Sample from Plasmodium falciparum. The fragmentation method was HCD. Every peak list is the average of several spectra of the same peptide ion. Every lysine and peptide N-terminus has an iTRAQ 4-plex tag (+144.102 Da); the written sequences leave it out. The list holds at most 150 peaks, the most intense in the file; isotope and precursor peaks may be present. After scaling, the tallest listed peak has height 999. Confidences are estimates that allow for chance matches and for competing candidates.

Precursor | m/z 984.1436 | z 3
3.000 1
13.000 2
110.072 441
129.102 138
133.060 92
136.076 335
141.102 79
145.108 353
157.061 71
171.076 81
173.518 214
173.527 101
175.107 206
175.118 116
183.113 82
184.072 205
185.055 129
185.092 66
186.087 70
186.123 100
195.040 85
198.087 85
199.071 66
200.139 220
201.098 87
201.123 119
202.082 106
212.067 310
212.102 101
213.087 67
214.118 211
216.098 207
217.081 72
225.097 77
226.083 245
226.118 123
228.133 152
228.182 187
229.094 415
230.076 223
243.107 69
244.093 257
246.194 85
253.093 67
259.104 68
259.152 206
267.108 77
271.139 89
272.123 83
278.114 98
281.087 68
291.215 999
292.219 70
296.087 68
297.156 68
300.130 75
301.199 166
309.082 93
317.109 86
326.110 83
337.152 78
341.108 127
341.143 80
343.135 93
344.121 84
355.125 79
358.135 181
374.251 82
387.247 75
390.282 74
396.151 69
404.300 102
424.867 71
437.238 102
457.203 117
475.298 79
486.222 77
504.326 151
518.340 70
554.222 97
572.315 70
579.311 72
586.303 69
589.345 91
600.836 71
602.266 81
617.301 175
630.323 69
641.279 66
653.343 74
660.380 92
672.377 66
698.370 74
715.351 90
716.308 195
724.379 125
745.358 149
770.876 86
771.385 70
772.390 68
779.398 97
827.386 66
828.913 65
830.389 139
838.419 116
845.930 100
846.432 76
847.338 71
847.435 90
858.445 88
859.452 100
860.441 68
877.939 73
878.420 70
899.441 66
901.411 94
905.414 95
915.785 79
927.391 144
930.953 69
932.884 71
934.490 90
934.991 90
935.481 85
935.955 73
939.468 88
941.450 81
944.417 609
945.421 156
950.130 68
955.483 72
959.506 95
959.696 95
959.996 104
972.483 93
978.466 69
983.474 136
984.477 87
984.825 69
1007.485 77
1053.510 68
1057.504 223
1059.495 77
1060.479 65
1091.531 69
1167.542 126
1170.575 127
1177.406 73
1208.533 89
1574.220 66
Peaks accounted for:
* 291.215 = y1 +K
* 653.343 = y4 +NTM[Oxidation]
* 724.379 = y5 +A
* 838.419 = y6 +N
* 939.468 = y7 +T
* 1053.510 = y8 +N
* 259.152 = b1 +N
* 602.266 = b4 +NDN
* 716.308 = b5 +N
* 944.417 = b7 +ID
* 1057.504 = b8 +I
* 374.251 = y2-64
* 475.298 = y3-64
* 589.345 = y4-64
* 660.380 = y5-64
* 927.391 = b7-17
* 978.466 = parent-17(3+)
* 259.104 = int(SNG)
* 300.130 = int(NGQ)
* 344.121 = int(NDN)
* 457.203 = int(DNNI)
* 145.108 = whole tag
* 292.219 = y1 isotope
* 945.421 = b7 isotope
Possible sequences:
- NNDNNIDIISNGQNINNTNANTM[Oxidation]K [near certain, 99%]
Share of listed intensity explained: 24%; Order not fixed by the main ion series: N2-N4, I6-D7, I9-N16, N21-M23